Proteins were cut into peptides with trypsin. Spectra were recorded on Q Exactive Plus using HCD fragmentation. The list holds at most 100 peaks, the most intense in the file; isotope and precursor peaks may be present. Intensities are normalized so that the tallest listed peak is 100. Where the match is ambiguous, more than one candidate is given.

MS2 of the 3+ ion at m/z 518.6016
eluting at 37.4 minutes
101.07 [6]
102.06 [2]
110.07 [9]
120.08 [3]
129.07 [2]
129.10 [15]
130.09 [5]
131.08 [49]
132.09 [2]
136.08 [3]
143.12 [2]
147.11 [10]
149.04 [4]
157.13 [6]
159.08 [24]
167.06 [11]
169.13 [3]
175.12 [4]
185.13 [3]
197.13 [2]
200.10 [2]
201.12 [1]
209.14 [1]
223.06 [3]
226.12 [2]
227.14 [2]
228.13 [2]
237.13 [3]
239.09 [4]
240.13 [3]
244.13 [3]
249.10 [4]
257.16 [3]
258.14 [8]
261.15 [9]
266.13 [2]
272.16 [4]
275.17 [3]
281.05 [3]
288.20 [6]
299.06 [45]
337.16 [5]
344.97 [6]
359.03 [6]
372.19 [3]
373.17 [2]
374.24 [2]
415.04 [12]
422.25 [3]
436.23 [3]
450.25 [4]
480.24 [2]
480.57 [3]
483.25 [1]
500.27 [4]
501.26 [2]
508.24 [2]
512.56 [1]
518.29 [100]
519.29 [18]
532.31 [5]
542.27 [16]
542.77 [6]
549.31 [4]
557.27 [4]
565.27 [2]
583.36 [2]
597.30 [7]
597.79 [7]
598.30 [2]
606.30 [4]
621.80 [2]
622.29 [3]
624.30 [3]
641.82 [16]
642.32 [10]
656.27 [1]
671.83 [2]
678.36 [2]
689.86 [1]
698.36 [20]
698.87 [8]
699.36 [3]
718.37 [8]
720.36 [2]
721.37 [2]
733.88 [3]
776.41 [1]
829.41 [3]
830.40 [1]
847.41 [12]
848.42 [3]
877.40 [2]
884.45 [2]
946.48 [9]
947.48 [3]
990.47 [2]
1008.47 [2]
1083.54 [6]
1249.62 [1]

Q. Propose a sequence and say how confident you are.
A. SALAQHVEGEGSLQK - 0.99

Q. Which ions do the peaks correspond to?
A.
* 131.08 = a2+
* 159.08 = b2+
* 698.36 = y13++
* 542.27 = y10++
* 641.82 = y12++
* 129.10 = y1-H2O+
* 847.41 = y8+
* 642.32 = y12++ isotope
* 147.11 = y1+
* 946.48 = y9+
* 110.07 = imm H
* 258.14 = y2-NH3+
* 718.37 = y7+
* 698.87 = y13++ isotope
* 597.30 = y11-H2O++
* 597.79 = y11-NH3++
* 1083.54 = y10+
* 157.13 = int AL-CO
* 542.77 = y10++ isotope
* 101.07 = imm Q
* 337.16 = int AQH
* 130.09 = y1-NH3+
* 532.31 = y5+
* 450.25 = int LAQH
* 272.16 = b3+
* 606.30 = y11++
* 848.42 = y8+ isotope
* 275.17 = y2+
* 185.13 = int AL
* 733.88 = y14++
* 947.48 = y9+ isotope
* 257.16 = y2-H2O+
* 237.13 = int HV
* 829.41 = y8-H2O+
* 436.23 = int AQHV
* 102.06 = imm E
* 598.30 = y11-NH3++ isotope
* 132.09 = a2+ isotope
* 266.13 = int QH
* 200.10 = int AQ
* 201.12 = int SL
* 209.14 = int HV-CO